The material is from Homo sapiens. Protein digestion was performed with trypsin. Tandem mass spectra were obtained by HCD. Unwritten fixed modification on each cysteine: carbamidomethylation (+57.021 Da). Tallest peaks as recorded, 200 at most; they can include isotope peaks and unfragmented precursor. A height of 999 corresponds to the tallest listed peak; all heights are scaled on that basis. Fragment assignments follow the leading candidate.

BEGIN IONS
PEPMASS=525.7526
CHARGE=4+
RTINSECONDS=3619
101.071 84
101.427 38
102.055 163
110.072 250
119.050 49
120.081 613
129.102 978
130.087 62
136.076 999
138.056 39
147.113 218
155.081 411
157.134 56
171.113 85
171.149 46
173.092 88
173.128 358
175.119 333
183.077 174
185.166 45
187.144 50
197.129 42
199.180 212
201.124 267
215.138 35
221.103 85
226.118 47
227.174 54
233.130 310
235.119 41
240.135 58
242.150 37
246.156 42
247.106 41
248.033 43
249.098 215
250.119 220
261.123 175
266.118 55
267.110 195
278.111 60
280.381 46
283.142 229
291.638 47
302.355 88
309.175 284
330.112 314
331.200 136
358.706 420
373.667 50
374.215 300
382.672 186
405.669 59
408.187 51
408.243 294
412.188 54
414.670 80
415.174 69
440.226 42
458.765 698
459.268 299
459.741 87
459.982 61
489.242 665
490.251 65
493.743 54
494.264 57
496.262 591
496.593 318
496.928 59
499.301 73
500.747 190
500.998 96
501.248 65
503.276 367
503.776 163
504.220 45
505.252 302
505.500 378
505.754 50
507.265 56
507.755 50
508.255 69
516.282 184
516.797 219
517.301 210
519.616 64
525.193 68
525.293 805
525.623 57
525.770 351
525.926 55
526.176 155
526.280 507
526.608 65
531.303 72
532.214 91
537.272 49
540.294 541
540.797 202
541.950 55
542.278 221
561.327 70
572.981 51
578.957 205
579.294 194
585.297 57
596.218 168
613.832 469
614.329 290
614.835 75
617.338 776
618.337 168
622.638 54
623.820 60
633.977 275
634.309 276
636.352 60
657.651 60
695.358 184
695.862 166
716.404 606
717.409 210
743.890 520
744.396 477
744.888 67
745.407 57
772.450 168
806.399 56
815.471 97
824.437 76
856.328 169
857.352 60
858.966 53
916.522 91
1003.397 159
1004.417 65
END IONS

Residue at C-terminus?
Residue: arginine (R).

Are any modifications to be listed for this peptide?
Yes - oxidation on M3.

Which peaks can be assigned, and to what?
y1 (175.119) | y2 (246.156) | y3 (374.215) | y4 (489.242) | y5 (617.338) | y5++ (309.175) | y6 (716.404) | y6++ (358.706) | y7 (815.471) | y7++ (408.243) | y8 (916.522) | y8++ (458.765) | y9++ (540.294) | y10++ (613.832) | y11++ (695.358) | y12++ (743.890) | y12+++ (496.262) | y13+++ (541.950) | y15+++ (633.977) | y16+++ (657.651) | b2-H2O (183.077) | b3-H2O (330.112) | b5-H2O (596.218) | b7-H2O (856.328) | b8-H2O (1003.397) | a1 (102.055) | a2 (173.092) | int TV-CO (173.128) | int TV (201.124) | int PY-CO (233.130) | int HP (235.119) | int EH-H2O (249.098) | int PY (261.123) | int EH (267.110) | int FYT (412.188) | imm. Q (101.071) | imm. H (110.072) | imm. F (120.081) | imm. Y (136.076) | y8++ M+1 (459.268) | y12+++ M+1 (496.593) | y12+++ M+2 (496.928) | y9++ M+1 (540.797) | y10++ M+1 (614.329) | y10++ M+2 (614.835) | y5 M+1 (618.337) | y15+++ M+1 (634.309) | y11++ M+1 (695.862) | y6 M+1 (717.409) | y12++ M+1 (744.396)

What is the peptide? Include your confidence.
- EAM[Oxidation]EHPYFYTVVKDQAR - 99%

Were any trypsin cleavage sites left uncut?
Number missed: 1, directly after K13.

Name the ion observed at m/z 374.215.
Ion y3 is the peak at m/z 374.215: the last 3 residues (QAR), charge 1+.